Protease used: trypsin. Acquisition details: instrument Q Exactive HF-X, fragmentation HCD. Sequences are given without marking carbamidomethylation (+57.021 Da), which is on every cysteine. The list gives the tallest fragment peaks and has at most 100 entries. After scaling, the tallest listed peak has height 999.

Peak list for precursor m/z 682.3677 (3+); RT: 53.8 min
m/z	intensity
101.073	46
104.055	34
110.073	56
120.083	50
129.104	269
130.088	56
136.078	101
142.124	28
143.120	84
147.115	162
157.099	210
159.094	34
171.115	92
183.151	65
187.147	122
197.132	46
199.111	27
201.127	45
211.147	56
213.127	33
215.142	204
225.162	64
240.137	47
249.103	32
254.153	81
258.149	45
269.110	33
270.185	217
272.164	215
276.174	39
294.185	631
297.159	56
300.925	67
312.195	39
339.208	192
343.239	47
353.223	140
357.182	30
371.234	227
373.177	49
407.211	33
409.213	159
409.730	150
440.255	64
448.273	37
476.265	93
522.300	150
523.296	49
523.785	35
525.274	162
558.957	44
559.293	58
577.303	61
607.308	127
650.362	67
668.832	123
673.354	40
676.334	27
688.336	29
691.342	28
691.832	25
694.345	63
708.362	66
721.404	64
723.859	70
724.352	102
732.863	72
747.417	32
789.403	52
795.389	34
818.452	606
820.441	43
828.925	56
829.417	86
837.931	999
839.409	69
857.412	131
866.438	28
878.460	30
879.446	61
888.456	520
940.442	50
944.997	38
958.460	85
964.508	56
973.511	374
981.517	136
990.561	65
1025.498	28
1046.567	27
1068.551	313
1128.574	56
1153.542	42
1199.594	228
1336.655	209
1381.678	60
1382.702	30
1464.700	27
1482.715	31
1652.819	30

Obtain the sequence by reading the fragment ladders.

The neutral mass calculated from the precursor m/z 682.3677 and charge 3+ is 2044.081 Da.

y ions: C-terminus first, starting mass water plus a proton (19.018):
y1 147.115: +128.097 = K
y2 294.185: +147.070 = F
y3 409.213: +115.028 = D
y4 522.300: +113.087 = L/I
y5 650.362: +128.062 = Q
y6 721.404: +71.042 = A
y7 818.452: +97.048 = P
y8 981.517: +163.065 = Y
y9 1068.551: +87.034 = S
y10 1199.594: +131.043 = M
y11 1336.655: +137.061 = H
MH+ - last y ion: 708.43 = a gap, left open

For the b series, read from the N-terminus and start from a proton (1.007):
b ion 157.099: +156.092 = a gap, perhaps R, or G + V
b ion 270.185: +113.086 = L/I
b ion 371.234: +101.049 = T

The complement of y 1336.655 lies 338.21 from b 371.234: a gap, left open

Together the steps give <gap 156.092>LT<gap 338.21>HMSYPAQLDFK, with each open stretch written as its mass. Leu and Ile weigh the same, so both are written L.

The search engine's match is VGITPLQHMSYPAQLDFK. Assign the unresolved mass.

- VG: calculated 156.090, observed 156.092
- PLQ: calculated 338.195, observed 338.21
The peptide's calculated mass is 2044.045 Da.

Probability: 0.99
Interpreted peaks: 101.073 is immonium Q, 104.055 is immonium M, 110.073 is immonium H, 120.083 is immonium F, 129.104 is a2, 130.088 is y1-NH3, 136.078 is immonium Y, 143.120 is GI-CO internal, 147.115 is y1, 157.099 is b2, 171.115 is GI internal, 183.151 is PL-CO internal, 187.147 is IT-CO internal, 197.132 is IT-H2O internal, 199.111 is TP internal, 211.147 is PL internal, 215.142 is IT internal, 254.153 is GIT-H2O internal, 269.110 is HM internal, 270.185 is b3, 272.164 is GIT internal, 276.174 is y2-H2O, 294.185 is y2, 297.159 is PAQ internal, 312.195 is ITP internal, 339.208 is PLQ internal, 343.239 is a4, 353.223 is b4-H2O, 357.182 is QLD internal, 371.234 is b4, 409.213 is y3, 409.730 is y7^2+, 440.255 is TPLQ internal, 476.265 is PLQH internal, 522.300 is y4, 523.785 is b10-H2O^2+, 525.274 is PAQLD internal, 607.308 is PLQHM internal, 650.362 is y5, 668.832 is y11^2+, 694.345 is PLQHMS internal, 721.404 is y6, 723.859 is y12-H2O^2+, 724.352 is y12-NH3^2+, 732.863 is y12^2+, 789.403 is y13^2+, 818.452 is y7, 828.925 is y14-H2O^2+, 829.417 is y14-NH3^2+, 837.931 is y14^2+, 879.446 is y15-H2O^2+, 888.456 is y15^2+, 944.997 is y16^2+, 964.508 is y17-H2O^2+, 973.511 is y17^2+, 981.517 is y8, 1046.567 is b10-H2O, 1068.551 is y9, 1199.594 is y10, 1336.655 is y11